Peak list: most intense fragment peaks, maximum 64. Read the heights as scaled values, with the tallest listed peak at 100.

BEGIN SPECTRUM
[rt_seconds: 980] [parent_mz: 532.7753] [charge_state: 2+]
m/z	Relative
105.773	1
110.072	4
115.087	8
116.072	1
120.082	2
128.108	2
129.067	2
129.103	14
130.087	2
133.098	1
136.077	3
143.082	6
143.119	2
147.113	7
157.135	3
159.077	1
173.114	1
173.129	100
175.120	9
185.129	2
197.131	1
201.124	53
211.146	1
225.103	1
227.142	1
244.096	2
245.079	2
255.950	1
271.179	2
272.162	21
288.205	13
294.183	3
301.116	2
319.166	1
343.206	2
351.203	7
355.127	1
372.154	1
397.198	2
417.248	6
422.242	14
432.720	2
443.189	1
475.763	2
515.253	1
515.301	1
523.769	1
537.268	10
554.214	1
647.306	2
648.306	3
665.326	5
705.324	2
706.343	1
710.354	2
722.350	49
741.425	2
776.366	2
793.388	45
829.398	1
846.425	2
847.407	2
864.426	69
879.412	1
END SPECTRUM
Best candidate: SLAAGQDAGFK
Confidence in the match: 99%
PTMs: none | Monoisotopic mass: 1063.5298 Da | Precursor error: +5.8 ppm | Cleavages seen: 9 of 10 | Observed mass: 1063.536 Da
Ions assigned:
115.087: int(AA-CO)
120.082: imm. F
129.067: int(AG)
129.103: y1-H2O
130.087: y1-NH3
143.082: int(AA)
147.113: y1
157.135: int(LA-CO)
173.129: a2
185.129: int(LA)
201.124: b2
244.096: int(QD)
272.162: b3
294.183: y2
301.116: int(GQD)
351.203: y3
372.154: int(AGQD)
397.198: y8^2+
422.242: y4
432.720: y9^2+
523.769: prec-H2O^2+
537.268: y5
648.306: y6-NH3
665.326: y6
705.324: y7-NH3
722.350: y7
776.366: y8-NH3
793.388: y8
847.407: y9-NH3
864.426: y9

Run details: Experimental condition: material: cells; genotype: wild type; treatment: electron donor: methanol; dose: 20 mM; medium: sulfate basal medium with cobalt and vitamin B12; time: mid-exponential phase. The digesting enzyme was trypsin. These are HCD spectra acquired on Orbitrap Exploris 480.